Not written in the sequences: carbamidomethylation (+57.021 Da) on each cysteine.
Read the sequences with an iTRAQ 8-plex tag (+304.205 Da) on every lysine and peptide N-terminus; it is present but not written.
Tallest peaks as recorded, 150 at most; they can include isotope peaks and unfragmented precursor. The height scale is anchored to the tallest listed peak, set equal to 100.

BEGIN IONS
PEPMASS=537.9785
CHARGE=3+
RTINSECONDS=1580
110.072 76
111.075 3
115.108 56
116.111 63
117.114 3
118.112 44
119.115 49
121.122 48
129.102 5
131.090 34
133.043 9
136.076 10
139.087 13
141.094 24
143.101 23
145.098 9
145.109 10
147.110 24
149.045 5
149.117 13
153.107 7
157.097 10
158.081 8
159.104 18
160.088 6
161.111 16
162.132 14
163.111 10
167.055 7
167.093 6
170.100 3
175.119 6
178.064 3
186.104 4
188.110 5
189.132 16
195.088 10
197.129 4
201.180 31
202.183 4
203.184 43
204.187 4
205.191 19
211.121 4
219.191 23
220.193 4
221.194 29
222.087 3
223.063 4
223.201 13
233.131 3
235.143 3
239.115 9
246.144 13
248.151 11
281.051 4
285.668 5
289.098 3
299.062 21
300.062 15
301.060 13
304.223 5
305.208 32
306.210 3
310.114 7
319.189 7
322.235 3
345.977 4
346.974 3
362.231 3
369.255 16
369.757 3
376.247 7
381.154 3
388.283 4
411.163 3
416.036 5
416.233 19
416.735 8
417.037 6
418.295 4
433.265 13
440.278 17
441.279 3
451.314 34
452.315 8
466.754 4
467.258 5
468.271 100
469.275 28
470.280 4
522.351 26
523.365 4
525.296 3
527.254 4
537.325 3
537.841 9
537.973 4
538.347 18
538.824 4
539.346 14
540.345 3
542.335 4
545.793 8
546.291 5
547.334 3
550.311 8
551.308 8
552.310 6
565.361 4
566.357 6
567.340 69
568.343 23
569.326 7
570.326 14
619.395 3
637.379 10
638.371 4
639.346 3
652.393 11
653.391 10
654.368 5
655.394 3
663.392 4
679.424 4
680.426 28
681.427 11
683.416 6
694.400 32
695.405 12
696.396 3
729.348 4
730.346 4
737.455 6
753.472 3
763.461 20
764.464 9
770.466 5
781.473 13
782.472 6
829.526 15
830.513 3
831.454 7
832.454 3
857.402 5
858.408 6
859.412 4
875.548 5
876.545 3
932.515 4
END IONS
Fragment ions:
451.31	y1 +K
522.35	y2 +A
637.38	y3 +D
319.19	y3^2
694.40	y4 +G
831.45	y5 +H
416.23	y5^2
932.52	y6 +T
466.75	y6^2
468.27	b1 +Y
567.34	b2 +V
680.43	b3 +I
781.47	b4 +T
545.79	b7^2 +HGD
763.46	b4-18
440.28	a1
753.47	a4
310.11	int. HGD
110.07	imm(H)
136.08	imm(Y)
115.11	reporter
116.11	reporter
117.11	reporter
118.11	reporter
119.12	reporter
121.12	reporter
111.08	imm(H) isotope
416.74	y5^2 isotope
441.28	a1 isotope
452.32	y1 isotope
467.26	y6^2 isotope
469.28	b1 isotope
470.28	b1 2nd isotope
546.29	b7^2 isotope
568.34	b2 isotope
681.43	b3 isotope
695.41	y4 isotope
764.46	b4-18 isotope
782.47	b4 isotope
832.45	y5 isotope
Call: YVITHGDAK
Estimated probability: 99%
Modifications: only the fixed ones
Monoisotopic mass: 1610.9242 Da
Precursor error: -6.5 ppm
Matched intensity: 48%
Cleavages seen: 8 of 8
Neutral mass: 1610.914 Da

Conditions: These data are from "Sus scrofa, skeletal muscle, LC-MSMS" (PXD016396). Species of origin: Sus scrofa domesticus. Experimental condition: run type: fraction series; strain: Duroc x Landrace x Large White crossbred; material: longissimus dorsi skeletal muscle; multiplexed diets: control (1.31% lysine), lysine deficiency (0.83% lysine), lysine rescue, pooled reference; fraction: 12. The protease used was trypsin. MS instrument: Orbitrap Fusion | fragmentation: HCD.